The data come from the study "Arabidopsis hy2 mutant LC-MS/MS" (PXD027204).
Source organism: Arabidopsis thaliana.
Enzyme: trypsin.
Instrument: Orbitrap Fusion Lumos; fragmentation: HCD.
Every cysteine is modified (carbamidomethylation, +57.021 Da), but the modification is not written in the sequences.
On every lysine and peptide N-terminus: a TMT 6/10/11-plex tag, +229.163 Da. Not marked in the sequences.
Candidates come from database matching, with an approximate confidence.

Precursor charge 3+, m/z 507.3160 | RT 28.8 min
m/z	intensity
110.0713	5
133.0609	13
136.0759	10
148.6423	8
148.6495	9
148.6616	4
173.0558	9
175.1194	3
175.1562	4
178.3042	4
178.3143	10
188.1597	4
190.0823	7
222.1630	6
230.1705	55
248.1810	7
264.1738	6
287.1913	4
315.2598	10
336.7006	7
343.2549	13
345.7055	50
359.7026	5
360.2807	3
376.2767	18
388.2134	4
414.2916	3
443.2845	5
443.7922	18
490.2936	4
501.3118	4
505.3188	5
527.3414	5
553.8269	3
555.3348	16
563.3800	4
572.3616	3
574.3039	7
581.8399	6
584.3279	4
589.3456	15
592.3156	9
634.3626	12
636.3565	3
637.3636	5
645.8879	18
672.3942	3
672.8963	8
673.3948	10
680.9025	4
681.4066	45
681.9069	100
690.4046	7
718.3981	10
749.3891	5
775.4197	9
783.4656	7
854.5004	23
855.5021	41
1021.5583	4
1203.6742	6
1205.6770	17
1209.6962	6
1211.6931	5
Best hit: IAKDEEK [0.90]
Precursor error: +2.4 ppm | Bonds covered: 6 of 6
Fragment assignments:
tag ion 230.17
a1 315.26
b1 343.25
y1 376.28
b2 414.29
b4++ 443.79
precursor-H2O+++ 501.31
y2 505.32
y5++ 553.83
y6++ 589.35
y3 634.36
y4 749.39